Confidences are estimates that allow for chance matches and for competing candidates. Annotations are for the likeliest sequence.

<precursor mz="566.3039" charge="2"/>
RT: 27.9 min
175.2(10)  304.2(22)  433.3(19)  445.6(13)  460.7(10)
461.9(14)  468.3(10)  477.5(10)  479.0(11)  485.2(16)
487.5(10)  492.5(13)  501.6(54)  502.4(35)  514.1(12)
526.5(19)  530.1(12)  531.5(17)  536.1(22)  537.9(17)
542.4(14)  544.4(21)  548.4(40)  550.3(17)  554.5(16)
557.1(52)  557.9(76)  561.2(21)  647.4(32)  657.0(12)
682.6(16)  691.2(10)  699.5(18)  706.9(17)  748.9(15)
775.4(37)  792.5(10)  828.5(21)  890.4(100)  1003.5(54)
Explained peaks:
175.2  y1
304.2  y2
433.3  y3
548.4  y4
647.4  y5
775.4  y6
890.4  y7
1003.5  y8
699.5  b6
828.5  b7
468.3  b4-NH3
557.1  prec-H2O 2+
Leading candidate: KIDKVDEER
Certainty: confident, 99%
Lower-ranked matches: -
Modified residues: none
Formula: C47H82N14O18
Precursor mass error: +0.1 ppm
Matched intensity: 44%
Bond coverage: 8 of 8
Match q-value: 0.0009
Protein match: Troponin I, cardiac muscle (TNNI3, A0ABM5EI20)
Taxon: Pogona vitticeps
Measured neutral mass: 1130.593 Da

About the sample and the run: The sample is from Pogona vitticeps. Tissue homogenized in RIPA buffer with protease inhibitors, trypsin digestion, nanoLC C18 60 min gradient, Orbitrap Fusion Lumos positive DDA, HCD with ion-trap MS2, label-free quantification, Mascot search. The peptides result from digestion with trypsin. The instrument used was Orbitrap Fusion Lumos. Fragment m/z values are accurate only to about 0.5.